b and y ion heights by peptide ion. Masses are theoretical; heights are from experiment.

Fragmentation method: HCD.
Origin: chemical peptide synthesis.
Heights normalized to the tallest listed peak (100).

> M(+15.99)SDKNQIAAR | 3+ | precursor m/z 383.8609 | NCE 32
> (317.19,100%) y3
> (175.12,51%) y1
> (430.28,23%) y4
> (672.38,21%) y6
> (246.16,17%) y2
> (558.34,15%) y5
> (720.30,4%) b6
> (159.10,2%) y3(2+)

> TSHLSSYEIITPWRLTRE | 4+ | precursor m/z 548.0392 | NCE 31
> (586.33,100%) y9(2+)
> (642.87,69%) y10(2+)
> (529.79,52%) y8(2+)
> (707.40,30%) y11(2+)
> (479.27,27%) y7(2+)
> (905.40,18%) b8
> (613.29,8%) b6
> (439.23,7%) b4
> (776.36,7%) b7
> (326.15,6%) b3
> (526.26,5%) b5
> (453.20,4%) b8(2+)
> (1018.48,4%) b9
> (148.06,2%) y1
> (319.85,2%) y7(3+)
> (788.93,1%) y12(2+)

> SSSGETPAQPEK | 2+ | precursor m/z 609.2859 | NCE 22
> (373.21,100%) y3
> (669.36,97%) y6
> (522.25,61%) y10(2+)
> (770.40,58%) y7
> (845.36,42%) b9
> (549.22,35%) b6
> (448.17,26%) b5
> (956.47,23%) y9
> (1043.50,19%) y10
> (175.07,16%) b2
> (899.45,10%) y8
> (147.11,6%) y1
> (501.27,6%) y4
> (565.77,6%) y11(2+)
> (262.10,3%) b3
> (319.12,3%) b4
> (717.30,3%) b8

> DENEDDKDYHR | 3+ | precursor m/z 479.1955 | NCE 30
> (596.25,100%) y9(2+)
> (245.08,32%) b2
> (539.23,32%) y8(2+)
> (474.71,30%) y7(2+)
> (590.27,29%) y4
> (475.24,26%) y3
> (417.20,24%) y6(2+)
> (238.12,23%) y3(2+)
> (175.12,21%) y1
> (312.18,19%) y2
> (359.69,13%) y5(2+)
> (948.42,13%) y7
> (718.36,10%) y5
> (833.39,8%) y6
> (359.12,7%) b3
> (660.78,7%) y10(2+)
> (295.64,4%) y4(2+)
> (961.34,2%) b8
> (156.59,1%) y2(2+)

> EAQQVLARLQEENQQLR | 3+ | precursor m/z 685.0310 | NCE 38
> (749.41,100%) y12(2+)
> (798.94,73%) y13(2+)
> (862.97,57%) y14(2+)
> (692.87,44%) y11(2+)
> (175.12,26%) y1
> (658.36,18%) y5
> (916.45,17%) y7
> (657.35,16%) y10(2+)
> (787.41,15%) y6
> (927.00,14%) y15(2+)
> (1044.51,12%) y8
> (1157.59,12%) y9
> (329.15,6%) b3
> (544.32,6%) y4
> (288.20,5%) y2
> (416.26,4%) y3
> (201.09,3%) b2
> (556.27,3%) b5
> (740.39,2%) b7
> (457.20,1%) b4

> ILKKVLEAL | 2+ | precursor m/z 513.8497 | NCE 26
> (800.52,100%) y7
> (448.30,52%) b8(2+)
> (457.31,51%) y8(2+)
> (227.18,43%) b2
> (824.56,32%) b7
> (400.77,30%) y7(2+)
> (203.14,29%) y2
> (132.10,28%) y1
> (895.60,27%) b8
> (913.61,26%) y8
> (672.43,22%) y6
> (695.52,14%) b6
> (582.43,10%) b5
> (412.78,9%) b7(2+)
> (332.18,8%) y3
> (483.37,6%) b4

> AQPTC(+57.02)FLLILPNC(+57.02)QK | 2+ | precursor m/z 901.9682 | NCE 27
> (646.30,100%) y5
> (759.38,77%) y6
> (802.42,76%) y13(2+)
> (872.47,42%) y7
> (985.55,37%) y8
> (200.10,23%) b2
> (1098.63,18%) y9
> (1603.83,15%) y13
> (931.47,12%) b8
> (1044.55,11%) b9
> (1245.70,11%) y10
> (818.39,8%) b7
> (1405.73,7%) y11
> (435.20,4%) y3
> (549.24,4%) y4
> (705.30,4%) b6
> (1157.64,4%) b10
> (558.23,3%) b5
> (147.11,2%) y1
> (275.17,2%) y2
> (1506.78,2%) y12
> (398.20,1%) b4
> (703.37,1%) y11(2+)

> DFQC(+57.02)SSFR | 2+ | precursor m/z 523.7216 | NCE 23
> (656.28,100%) y5
> (784.34,72%) y6
> (392.67,65%) y6(2+)
> (496.25,37%) y4
> (263.10,36%) b2
> (391.16,20%) b3
> (409.22,14%) y3
> (466.21,12%) y7(2+)
> (322.19,8%) y2
> (551.19,8%) b4
> (175.12,5%) y1
> (638.22,2%) b5
> (328.64,1%) y5(2+)

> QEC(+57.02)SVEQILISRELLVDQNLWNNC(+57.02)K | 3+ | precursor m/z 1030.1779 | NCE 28
> (1243.15,100%) y20(2+)
> (535.23,73%) y4
> (721.31,73%) y5
> (1191.52,73%) y9
> (1058.05,62%) y17(2+)
> (944.97,58%) y15(2+)
> (1001.51,58%) y16(2+)
> (1076.49,54%) y8
> (1416.21,54%) y23(2+)
> (1290.59,46%) y10
> (258.11,42%) b2
> (834.39,42%) y6
> (1178.63,42%) y19(2+)
> (948.44,38%) y7
> (1336.20,38%) y22(2+)
> (307.14,35%) y2
> (421.19,35%) y3
> (418.14,27%) b3
> (1403.67,23%) y11
> (786.89,15%) b13(2+)
> (901.45,15%) y14(2+)

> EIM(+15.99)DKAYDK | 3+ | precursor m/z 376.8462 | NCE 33
> (262.14,100%) y2
> (496.24,90%) y4
> (147.11,76%) y1
> (425.20,62%) y3
> (443.70,45%) y7(2+)
> (624.34,20%) y5
> (739.36,19%) y6
> (370.18,18%) y6(2+)
> (500.24,10%) y8(2+)

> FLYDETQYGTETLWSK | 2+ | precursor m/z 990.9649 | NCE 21
> (921.47,100%) y8
> (1084.53,93%) y9
> (860.89,92%) y14(2+)
> (234.14,56%) y2
> (420.22,54%) y3
> (1060.46,48%) b8
> (897.40,42%) b7
> (1313.64,42%) y11
> (261.16,35%) b2
> (668.29,31%) b5
> (1212.59,29%) y10
> (634.36,27%) y5
> (424.22,19%) b3
> (1557.71,19%) y13
> (533.31,18%) y4
> (763.40,18%) y6
> (769.34,17%) b6
> (864.45,17%) y7
> (539.25,14%) b4
> (1442.68,13%) y12
> (1347.57,10%) b11
> (1117.48,8%) b9
> (1561.71,8%) b13
> (147.11,5%) y1
> (1720.77,4%) y14
> (1218.53,2%) b10

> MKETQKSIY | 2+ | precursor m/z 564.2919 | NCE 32
> (182.08,100%) y1
> (868.44,60%) y7
> (260.14,50%) b2
> (498.77,46%) y8(2+)
> (389.19,44%) b3
> (510.29,36%) y4
> (473.75,33%) b8(2+)
> (833.42,33%) b7
> (746.39,28%) b6
> (417.21,27%) b7(2+)
> (739.40,27%) y6
> (618.29,26%) b5
> (295.17,24%) y2
> (996.54,23%) y8
> (946.50,15%) b8
> (638.35,13%) y5

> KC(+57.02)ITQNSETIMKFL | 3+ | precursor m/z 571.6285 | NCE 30
> (132.10,100%) y1
> (538.31,47%) y4
> (752.44,39%) y6
> (631.32,27%) b5
> (279.17,25%) y2
> (407.27,25%) y3
> (402.22,20%) b3
> (416.70,20%) b7(2+)
> (745.37,19%) b6
> (651.39,17%) y5
> (503.26,16%) b4
> (832.40,15%) b7
> (881.48,13%) y7
> (961.44,12%) b8
> (1062.49,11%) b9
> (373.19,8%) b6(2+)
> (968.51,8%) y8
> (289.13,5%) b2

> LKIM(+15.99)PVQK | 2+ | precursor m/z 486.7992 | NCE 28
> (731.41,100%) y6
> (147.11,67%) y1
> (430.26,46%) y7(2+)
> (471.29,42%) y4
> (242.19,41%) b2
> (618.33,28%) y5
> (826.49,13%) b7
> (275.17,12%) y2
> (355.27,11%) b3
> (698.43,10%) b6
> (502.31,9%) b4
> (859.51,9%) y7